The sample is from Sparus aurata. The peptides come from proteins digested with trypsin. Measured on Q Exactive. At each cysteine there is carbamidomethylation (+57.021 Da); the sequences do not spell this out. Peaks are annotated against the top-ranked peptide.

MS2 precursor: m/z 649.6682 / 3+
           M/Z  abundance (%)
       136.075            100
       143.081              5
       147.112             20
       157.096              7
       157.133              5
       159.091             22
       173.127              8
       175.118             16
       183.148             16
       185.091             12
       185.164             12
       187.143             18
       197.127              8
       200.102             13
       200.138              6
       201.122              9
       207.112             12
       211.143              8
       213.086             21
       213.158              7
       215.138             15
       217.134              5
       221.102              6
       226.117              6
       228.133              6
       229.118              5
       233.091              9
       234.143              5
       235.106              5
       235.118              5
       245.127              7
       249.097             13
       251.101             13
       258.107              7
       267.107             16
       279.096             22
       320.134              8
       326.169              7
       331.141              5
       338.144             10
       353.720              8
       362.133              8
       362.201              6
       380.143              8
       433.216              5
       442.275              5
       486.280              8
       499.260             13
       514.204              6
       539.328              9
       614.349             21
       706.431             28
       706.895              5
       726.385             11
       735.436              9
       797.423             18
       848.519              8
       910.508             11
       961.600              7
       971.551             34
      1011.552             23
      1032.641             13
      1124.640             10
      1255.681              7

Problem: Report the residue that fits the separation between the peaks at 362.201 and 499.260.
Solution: Spacing 137.059 -> histidine (H), residue mass 137.059.

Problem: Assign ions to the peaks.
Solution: 147.112 y1+; 234.143 y2+; 362.201 y4+; 499.260 y5+; 726.385 y7+; 797.423 y8+; 910.508 y9+; 1011.552 y10+; 1124.640 y11+; 1255.681 y12+; 279.096 b2+; 380.143 b3+; 362.133 b3-H2O+; 251.101 a2+; 331.141 int AQM; 136.075 imm Y

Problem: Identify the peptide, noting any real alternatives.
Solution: YDTLAQMLTLANIHAGSK
Reliability: highly likely

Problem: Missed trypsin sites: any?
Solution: It has none.

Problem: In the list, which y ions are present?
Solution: y1, y2, y4, y5, y7, y8, y9, y10, y11 and y12.

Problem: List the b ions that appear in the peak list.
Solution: b2 and b3.